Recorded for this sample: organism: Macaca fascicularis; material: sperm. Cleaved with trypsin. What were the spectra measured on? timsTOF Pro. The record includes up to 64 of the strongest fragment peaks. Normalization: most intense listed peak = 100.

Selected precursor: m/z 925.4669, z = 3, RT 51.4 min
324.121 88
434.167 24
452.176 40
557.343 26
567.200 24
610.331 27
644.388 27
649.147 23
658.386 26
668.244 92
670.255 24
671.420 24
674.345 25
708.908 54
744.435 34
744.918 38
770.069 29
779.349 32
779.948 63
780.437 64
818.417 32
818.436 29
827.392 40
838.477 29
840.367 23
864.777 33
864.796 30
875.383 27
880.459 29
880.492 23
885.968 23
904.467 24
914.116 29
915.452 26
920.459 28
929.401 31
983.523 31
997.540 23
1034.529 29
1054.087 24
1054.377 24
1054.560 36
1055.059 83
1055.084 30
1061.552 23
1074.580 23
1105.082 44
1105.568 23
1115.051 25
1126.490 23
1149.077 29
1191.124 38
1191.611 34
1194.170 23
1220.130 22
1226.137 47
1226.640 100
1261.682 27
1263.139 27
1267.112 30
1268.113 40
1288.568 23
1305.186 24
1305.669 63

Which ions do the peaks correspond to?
[(324.12, "y3"), (434.17, "y5-H2O"), (452.18, "y5"), (557.34, "b5"), (567.20, "y6"), (658.39, "b12++"), (668.24, "y7"), (708.91, "b13++"), (744.44, "b14++"), (779.95, "b15++"), (880.49, "b17++"), (997.54, "b19++"), (1054.09, "b20++"), (1226.14, "b24++"), (1226.64, "b24++ isotope"), (1267.11, "y25++"), (1305.19, "b26++")]

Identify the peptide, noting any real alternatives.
{"LKPAFIKPYGTVTAANSSFLTDGASAM(ox)": "firm"}

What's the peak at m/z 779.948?
The signal at m/z 779.948 is annotated b15++: the first 15 residues (LKPAFIKPYGTVTAA), charge 2+.

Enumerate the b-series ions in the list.
b5, b12, b13, b14, b15, b17, b19, b20, b24 and b26.

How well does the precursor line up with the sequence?
Calculation gives m/z 925.4738, hence an error of -7.5 ppm.

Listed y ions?
y3, y5, y6, y7 and y25.